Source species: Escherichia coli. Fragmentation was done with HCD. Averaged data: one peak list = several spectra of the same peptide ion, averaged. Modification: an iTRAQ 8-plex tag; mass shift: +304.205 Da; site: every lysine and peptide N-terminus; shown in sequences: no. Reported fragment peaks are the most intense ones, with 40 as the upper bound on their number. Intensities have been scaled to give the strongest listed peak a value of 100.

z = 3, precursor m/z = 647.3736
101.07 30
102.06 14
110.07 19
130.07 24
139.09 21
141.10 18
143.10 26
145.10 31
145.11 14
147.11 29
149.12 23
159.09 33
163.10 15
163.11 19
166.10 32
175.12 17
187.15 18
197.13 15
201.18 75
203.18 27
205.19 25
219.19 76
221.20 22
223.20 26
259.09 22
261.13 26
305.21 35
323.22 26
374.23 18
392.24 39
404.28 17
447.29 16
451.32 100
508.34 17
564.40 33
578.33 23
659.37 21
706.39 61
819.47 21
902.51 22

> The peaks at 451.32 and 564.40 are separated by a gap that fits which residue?
Between the peaks lies a gap of 113.08, matching leucine or isoleucine (L/I), for which the residue mass is 113.08.

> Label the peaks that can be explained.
{"451.32": "y1", "564.40": "y2", "392.24": "b1", "578.33": "b2", "706.39": "b3", "819.47": "b4", "902.51": "b5-H2O", "101.07": "Q immonium", "159.09": "W immonium", "305.21": "intact tag"}

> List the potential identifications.
SWQLTLNNDIK (99%)